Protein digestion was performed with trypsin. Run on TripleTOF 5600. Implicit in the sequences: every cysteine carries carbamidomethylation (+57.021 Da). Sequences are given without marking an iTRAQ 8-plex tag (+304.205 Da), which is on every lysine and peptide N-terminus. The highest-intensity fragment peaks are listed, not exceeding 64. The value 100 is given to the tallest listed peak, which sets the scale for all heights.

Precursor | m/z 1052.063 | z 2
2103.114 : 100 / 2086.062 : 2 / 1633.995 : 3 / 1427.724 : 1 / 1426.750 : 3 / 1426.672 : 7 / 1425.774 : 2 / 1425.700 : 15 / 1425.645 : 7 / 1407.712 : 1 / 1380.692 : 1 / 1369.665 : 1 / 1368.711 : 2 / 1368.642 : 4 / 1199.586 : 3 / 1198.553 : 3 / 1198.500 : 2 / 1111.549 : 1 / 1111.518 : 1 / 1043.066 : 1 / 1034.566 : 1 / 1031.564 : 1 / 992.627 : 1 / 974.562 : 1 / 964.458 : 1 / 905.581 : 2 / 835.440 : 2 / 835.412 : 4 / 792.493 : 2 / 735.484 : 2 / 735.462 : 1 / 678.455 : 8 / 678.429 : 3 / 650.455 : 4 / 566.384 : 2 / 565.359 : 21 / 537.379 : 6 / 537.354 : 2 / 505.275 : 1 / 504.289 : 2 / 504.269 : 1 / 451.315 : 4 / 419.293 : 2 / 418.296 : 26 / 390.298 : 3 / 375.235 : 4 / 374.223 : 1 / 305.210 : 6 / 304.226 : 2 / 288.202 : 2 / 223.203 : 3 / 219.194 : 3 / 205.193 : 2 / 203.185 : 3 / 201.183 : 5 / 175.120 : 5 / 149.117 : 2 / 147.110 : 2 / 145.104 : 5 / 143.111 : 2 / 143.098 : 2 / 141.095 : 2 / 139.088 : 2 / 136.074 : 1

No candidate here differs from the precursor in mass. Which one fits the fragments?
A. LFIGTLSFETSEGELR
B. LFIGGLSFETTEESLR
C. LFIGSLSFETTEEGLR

Candidate B, LFIGGLSFETTEESLR.

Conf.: near certain, 99%
Fragment annotation:
2103.114  prec
418.296  b1
565.359  b2
1425.700  y13
678.455  b3
305.210  cleaved tag
537.379  a2
175.120  y1
375.235  y3
650.455  a3
1368.642  y12
835.412  y7
1198.553  y10
390.298  a1
288.202  y2
905.581  b6
792.493  b5
735.462  b4
504.269  y4
964.458  y8
1111.518  y9
992.627  b7
1043.066  prec-H2O 2+